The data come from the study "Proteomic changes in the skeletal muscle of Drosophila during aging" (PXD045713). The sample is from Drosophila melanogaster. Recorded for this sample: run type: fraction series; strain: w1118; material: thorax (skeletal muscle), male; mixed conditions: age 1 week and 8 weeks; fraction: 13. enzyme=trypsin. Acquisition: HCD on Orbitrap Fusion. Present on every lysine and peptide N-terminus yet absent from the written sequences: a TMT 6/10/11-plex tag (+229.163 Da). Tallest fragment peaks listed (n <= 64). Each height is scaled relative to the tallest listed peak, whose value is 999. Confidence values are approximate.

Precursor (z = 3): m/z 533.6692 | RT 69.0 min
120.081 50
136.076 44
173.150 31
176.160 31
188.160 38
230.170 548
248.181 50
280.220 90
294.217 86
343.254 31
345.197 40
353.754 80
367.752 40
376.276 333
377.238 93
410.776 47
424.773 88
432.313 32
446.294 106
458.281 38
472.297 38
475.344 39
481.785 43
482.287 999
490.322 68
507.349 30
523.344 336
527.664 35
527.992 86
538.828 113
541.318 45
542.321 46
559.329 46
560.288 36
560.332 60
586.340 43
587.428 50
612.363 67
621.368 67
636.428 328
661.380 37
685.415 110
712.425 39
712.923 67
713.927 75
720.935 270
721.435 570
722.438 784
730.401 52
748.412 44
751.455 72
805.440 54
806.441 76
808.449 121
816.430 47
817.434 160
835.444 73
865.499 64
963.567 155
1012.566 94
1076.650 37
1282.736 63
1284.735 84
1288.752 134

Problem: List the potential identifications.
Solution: KFNDIFK
Match confidence: confident

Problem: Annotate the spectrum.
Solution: y1+ = 376.276; y2+ = 523.344; y3+ = 636.428; y4+ = 751.455; y5+ = 865.499; y6+ = 1012.566; b1+ = 587.428; b1++ = 294.217; b2++ = 367.752; b3++ = 424.773; b4+ = 963.567; b4++ = 482.287; b5+ = 1076.650; b5++ = 538.828; b6++ = 612.363; precursor-H2O+++ = 527.664; precursor-NH3+++ = 527.992; imm F = 120.081; cleaved tag = 230.170